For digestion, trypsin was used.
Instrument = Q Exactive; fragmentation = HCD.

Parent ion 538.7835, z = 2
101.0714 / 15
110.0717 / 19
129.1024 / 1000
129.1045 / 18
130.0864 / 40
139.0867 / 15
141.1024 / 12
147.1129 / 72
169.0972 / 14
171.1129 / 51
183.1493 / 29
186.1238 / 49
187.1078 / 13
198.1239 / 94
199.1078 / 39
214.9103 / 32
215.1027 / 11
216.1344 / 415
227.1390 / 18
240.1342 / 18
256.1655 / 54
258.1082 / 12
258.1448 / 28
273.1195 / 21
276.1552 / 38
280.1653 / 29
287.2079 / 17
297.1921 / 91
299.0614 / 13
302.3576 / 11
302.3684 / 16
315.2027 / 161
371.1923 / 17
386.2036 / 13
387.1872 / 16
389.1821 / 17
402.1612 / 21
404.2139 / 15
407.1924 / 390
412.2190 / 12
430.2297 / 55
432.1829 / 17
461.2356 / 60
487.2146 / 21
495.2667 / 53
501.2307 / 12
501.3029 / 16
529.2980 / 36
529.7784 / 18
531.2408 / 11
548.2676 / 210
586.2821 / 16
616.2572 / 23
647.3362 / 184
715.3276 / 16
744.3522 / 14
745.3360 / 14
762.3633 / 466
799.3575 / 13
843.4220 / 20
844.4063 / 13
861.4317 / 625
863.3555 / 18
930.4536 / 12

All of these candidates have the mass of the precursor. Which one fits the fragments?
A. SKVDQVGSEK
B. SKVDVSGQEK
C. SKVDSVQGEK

Chosen: B (SKVDVSGQEK). Matched b and y ion counts: 10 for A, 14 for B and 11 for C.

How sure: 0.99
Peaks accounted for:
- 101.0714: immonium Q
- 129.1024: y1-H2O
- 130.0864: y1-NH3
- 147.1129: y1
- 169.0972: VS-H2O internal
- 187.1078: VS internal
- 198.1239: b2-H2O
- 199.1078: b2-NH3
- 215.1027: VD internal
- 216.1344: b2
- 258.1082: QE internal
- 258.1448: y2-H2O
- 273.1195: SGQ internal
- 276.1552: y2
- 287.2079: a3
- 297.1921: b3-H2O
- 315.2027: b3
- 386.2036: y3-H2O
- 387.1872: y3-NH3
- 402.1612: SGQE internal
- 404.2139: y3
- 412.2190: b4-H2O
- 430.2297: b4
- 461.2356: y4
- 495.2667: y9 2+
- 501.3029: a5
- 529.2980: b5
- 529.7784: precursor-H2O 2+
- 531.2408: y5-NH3
- 548.2676: y5
- 647.3362: y6
- 744.3522: y7-H2O
- 745.3360: y7-NH3
- 762.3633: y7
- 843.4220: y8-H2O
- 844.4063: y8-NH3
- 861.4317: y8
- 930.4536: b9